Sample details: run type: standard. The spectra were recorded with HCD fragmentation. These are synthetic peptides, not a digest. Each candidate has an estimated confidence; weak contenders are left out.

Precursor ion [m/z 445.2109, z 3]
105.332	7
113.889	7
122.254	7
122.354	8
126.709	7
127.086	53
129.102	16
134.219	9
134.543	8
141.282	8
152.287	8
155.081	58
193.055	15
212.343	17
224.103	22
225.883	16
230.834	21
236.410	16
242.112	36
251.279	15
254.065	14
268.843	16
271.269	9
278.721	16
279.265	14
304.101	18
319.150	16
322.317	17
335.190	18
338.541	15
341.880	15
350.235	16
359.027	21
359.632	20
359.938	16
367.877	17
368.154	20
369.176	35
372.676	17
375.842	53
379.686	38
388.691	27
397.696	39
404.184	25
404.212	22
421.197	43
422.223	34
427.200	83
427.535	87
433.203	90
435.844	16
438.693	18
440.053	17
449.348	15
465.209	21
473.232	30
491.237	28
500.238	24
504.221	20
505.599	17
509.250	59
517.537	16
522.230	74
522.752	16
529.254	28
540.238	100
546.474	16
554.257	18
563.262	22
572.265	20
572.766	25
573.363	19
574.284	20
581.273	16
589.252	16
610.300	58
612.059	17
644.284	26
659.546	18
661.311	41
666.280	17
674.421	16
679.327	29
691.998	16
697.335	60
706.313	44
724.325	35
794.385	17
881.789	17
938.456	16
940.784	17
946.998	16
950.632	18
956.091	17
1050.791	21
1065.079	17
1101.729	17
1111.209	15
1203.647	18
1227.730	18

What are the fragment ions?
540.238 = b7 | 522.230 = b7-18 | 697.335 = y7 | 509.250 = y5 | 610.300 = y6 | 155.081 = b2 | 127.086 = a2 | 706.313 = b9-18 | 397.696 = y8^2 | 242.112 = b3 | 724.325 = b9 | 422.223 = y4 | 679.327 = y7-18 | 388.691 = y8-18^2 | 404.212 = y4-18 | 224.103 = b3-18 | 465.209 = b6-18 | 335.190 = y3 | 794.385 = y8 | 581.273 = y13-18^2 | 129.102 = y1-18

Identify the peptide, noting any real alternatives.
GPSGPSGPSTSSTSK [0.99]

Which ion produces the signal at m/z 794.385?
At m/z 794.385: y8, corresponding to the last 8 residues (PSTSSTSK), charge 1+.

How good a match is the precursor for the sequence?
The theoretical value, m/z 445.2125, yields a relative error of -3.6 ppm.

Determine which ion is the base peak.
The ion b7 gives the peak at m/z 540.238; it corresponds to the first 7 residues (GPSGPSG), charge 1+.